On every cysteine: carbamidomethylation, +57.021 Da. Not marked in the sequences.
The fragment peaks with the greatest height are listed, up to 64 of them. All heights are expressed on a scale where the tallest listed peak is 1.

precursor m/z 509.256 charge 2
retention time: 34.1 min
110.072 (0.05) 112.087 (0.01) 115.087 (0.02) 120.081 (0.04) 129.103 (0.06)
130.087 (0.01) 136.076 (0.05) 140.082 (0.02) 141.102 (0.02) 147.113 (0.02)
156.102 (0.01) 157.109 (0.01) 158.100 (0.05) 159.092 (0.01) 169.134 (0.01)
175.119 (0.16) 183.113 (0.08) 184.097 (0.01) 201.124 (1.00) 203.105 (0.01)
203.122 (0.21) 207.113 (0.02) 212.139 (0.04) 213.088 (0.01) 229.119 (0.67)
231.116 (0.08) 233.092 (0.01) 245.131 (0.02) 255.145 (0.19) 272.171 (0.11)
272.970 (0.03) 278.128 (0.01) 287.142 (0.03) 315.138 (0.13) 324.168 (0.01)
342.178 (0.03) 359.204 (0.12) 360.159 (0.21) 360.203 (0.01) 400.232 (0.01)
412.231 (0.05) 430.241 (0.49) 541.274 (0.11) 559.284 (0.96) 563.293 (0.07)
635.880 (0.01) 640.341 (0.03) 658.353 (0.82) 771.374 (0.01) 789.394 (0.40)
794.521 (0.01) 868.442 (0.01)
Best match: DLMVEASPR (almost certain)
Elemental formula: C42H72N12O15S; Monoisotopic mass: 1016.4961 Da; Explained intensity: 86%; Cleavages seen: 7 of 8; Residues whose order the peaks leave open: D1-L2
Ion assignments: {"112.09": "R-NH3 immonium", "157.11": "y1-H2O+", "175.12": "y1+", "201.12": "a2+", "203.12": "int. MV-CO", "207.11": "y4-NH3++", "229.12": "b2+", "231.12": "int. MV", "245.13": "int. LM", "255.15": "y2-NH3+", "272.17": "y2+", "342.18": "y3-NH3+", "359.20": "y3+", "360.16": "b3+", "412.23": "y4-H2O+", "430.24": "y4+", "541.27": "y5-H2O+", "559.28": "y5+", "640.34": "y6-H2O+", "658.35": "y6+", "789.39": "y7+"}

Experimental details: The sample was prepared from Homo sapiens. The spectra were recorded with HCD fragmentation.